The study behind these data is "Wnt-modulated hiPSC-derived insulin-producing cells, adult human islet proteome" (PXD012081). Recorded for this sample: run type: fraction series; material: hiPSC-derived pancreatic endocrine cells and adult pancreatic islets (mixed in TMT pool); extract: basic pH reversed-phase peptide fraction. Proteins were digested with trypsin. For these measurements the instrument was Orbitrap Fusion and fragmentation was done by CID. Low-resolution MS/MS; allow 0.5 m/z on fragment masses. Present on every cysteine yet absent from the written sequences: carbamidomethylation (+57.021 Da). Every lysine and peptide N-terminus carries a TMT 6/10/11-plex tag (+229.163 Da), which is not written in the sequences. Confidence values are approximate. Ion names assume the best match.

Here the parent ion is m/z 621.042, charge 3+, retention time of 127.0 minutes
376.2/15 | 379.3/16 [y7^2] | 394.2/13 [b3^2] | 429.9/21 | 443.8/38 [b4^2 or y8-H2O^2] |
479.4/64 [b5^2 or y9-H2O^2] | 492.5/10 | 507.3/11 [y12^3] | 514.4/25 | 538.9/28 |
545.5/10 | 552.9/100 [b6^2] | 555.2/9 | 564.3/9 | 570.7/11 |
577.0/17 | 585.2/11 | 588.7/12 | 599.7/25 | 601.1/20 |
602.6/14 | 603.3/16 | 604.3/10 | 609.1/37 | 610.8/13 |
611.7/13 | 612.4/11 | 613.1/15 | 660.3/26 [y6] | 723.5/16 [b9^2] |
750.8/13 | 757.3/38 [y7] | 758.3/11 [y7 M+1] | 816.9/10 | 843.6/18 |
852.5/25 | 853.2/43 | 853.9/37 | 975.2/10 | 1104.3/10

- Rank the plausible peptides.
  LKSVAFPPFPSGR (confident)

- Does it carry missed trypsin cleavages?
  The chain stayed uncut after K2, which makes 1.

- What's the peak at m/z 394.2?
  m/z 394.2 represents b3^2, namely the first 3 residues (LKS), charge 2+.